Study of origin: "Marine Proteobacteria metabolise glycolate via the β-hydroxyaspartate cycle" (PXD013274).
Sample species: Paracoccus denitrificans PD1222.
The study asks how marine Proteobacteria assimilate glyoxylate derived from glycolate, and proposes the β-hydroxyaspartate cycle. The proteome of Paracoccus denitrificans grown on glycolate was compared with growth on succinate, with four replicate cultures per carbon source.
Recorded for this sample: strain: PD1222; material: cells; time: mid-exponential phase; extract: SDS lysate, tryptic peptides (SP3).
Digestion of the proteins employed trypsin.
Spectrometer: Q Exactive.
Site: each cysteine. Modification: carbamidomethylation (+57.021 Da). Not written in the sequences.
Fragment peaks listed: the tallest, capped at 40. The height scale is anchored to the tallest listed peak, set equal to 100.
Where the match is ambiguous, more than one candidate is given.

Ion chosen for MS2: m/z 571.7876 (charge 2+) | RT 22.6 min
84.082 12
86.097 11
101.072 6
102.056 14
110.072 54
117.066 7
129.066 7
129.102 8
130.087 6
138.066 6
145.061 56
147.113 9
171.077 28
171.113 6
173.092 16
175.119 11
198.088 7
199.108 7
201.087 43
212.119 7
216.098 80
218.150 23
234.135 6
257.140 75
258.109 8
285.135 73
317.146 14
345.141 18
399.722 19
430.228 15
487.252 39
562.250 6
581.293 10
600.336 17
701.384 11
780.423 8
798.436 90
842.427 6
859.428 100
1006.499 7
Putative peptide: SGAEPTLGPDAK
Estimated confidence: 99%
Mods: none
Chemical formula: C48H79N13O19
Theoretical neutral mass: 1141.5615 Da
Share of listed intensity explained: 60%
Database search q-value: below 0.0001
Protein's organism: Paracoccus denitrificans
Labelled peaks:
- 798.436: y8
- 216.098: b3
- 145.061: b2
- 201.087: internal AE
- 487.252: y5
- 218.150: y2
- 399.722: y8^2
- 345.141: b4
- 600.336: y6
- 173.092: internal AE-CO
- 430.228: y4
- 102.056: imm E
- 317.146: a4
- 84.082: imm K-NH3
- 701.384: y7
- 86.097: imm L/I
- 581.293: internal PTLGPD
- 147.113: y1
- 258.109: internal GAE
- 780.423: y8-H2O
- 129.102: y1-H2O
- 129.066: internal GA
- 117.066: a2
- 198.088: b3-H2O
- 199.108: internal PT
- 101.072: internal GA-CO
- 130.087: y1-NH3
- 171.113: internal LG